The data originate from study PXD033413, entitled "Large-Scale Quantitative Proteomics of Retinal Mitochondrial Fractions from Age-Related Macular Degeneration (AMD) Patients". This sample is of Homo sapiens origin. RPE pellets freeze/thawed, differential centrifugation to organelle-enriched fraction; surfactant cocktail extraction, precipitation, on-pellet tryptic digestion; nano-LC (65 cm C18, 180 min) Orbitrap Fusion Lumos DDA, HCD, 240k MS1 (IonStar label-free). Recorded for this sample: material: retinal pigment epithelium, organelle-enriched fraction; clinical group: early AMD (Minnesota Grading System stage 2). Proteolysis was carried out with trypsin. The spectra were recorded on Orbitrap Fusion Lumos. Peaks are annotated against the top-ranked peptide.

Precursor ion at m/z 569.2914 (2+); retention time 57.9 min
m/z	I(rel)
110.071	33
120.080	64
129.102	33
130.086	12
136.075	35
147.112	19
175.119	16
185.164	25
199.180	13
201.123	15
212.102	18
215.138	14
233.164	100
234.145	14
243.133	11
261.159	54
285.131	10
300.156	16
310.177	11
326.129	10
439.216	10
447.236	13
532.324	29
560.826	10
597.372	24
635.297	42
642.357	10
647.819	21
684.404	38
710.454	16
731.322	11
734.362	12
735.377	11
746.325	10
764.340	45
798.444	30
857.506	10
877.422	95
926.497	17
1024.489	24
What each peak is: 147.11 [y1 +K], 310.18 [y2 +Y], 447.24 [y3 +H], 635.30 [y5 +GM], 764.34 [y6 +E], 877.42 [y7 +L], 439.22 [y7^2], 1024.49 [y8 +F], 261.16 [b2 +LF], 129.10 [y1-H2O], 130.09 [y1-NH3], 746.33 [y6-H2O], 233.16 [a2], 215.14 [int LE-CO], 243.13 [int LE], 300.16 [int LEG], 326.13 [int GMH], 110.07 [Imm-H], 120.08 [Imm-F], 136.08 [Imm-Y]
Candidate: LFLEGMHYK
Probability correct: 0.99
Alternatives: none close
Calculated mass: 1136.5689 Da | Intensity explained: 65% | Species: Homo sapiens | Precursor neutral mass: 1136.568 Da